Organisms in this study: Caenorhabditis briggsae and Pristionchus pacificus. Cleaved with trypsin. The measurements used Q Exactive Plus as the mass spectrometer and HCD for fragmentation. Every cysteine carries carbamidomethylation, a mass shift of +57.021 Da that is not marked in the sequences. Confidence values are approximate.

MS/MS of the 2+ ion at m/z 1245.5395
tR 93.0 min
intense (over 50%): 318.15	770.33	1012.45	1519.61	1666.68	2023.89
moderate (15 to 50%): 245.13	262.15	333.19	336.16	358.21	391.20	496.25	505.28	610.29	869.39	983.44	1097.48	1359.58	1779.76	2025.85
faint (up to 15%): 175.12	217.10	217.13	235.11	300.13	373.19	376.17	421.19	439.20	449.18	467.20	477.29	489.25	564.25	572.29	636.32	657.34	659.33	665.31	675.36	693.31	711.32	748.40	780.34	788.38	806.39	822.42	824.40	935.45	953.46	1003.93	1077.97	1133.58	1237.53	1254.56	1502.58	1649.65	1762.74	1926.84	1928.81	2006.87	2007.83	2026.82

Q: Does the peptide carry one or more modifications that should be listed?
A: Modifications to report: none.

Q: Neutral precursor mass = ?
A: (m/z − 1.00728) × 2 = 2489.064 Da.

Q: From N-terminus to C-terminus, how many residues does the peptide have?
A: A total of 20 residues.

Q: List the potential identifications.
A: FSTMPFLFCDFNNVCNYASR
Posterior probability: 0.99
Also possible: none

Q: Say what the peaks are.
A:
y1 +R: 175.12
y2 +S: 262.15
y3 +A: 333.19
y4 +Y: 496.25
y5 +N: 610.29
y6 +C: 770.33
y7 +V: 869.39
y8 +N: 983.44
y9 +N: 1097.48
y11 +DF: 1359.58
y12 +C: 1519.61
y13 +F: 1666.68
y14 +L: 1779.76
y15 +F: 1926.84
y16 +P: 2023.89
y16 2+: 1012.45
y17 2+ +M: 1077.97
b2 +FS: 235.11
b3 +T: 336.16
b4 +M: 467.20
b5 +P: 564.25
b6 +F: 711.32
b7 +L: 824.40
y12-NH3: 1502.58
y13-NH3: 1649.65
y14-NH3: 1762.74
y16-NH3: 2006.87
y16-NH3 2+: 1003.93
b2-H2O: 217.10
b3-H2O: 318.15
b4-H2O: 449.18
b6-H2O: 693.31
b7-H2O: 806.39
b8-H2O: 953.46
a4: 439.20
int(PF-CO): 217.13
int(PF): 245.13
int(PFL): 358.21
int(MPF): 376.17
int(LFC): 421.19
int(MPFL): 489.25
int(PFLF): 505.28
int(PFLFC): 665.31
int(PFLFCD): 780.34

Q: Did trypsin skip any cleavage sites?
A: Count: 0.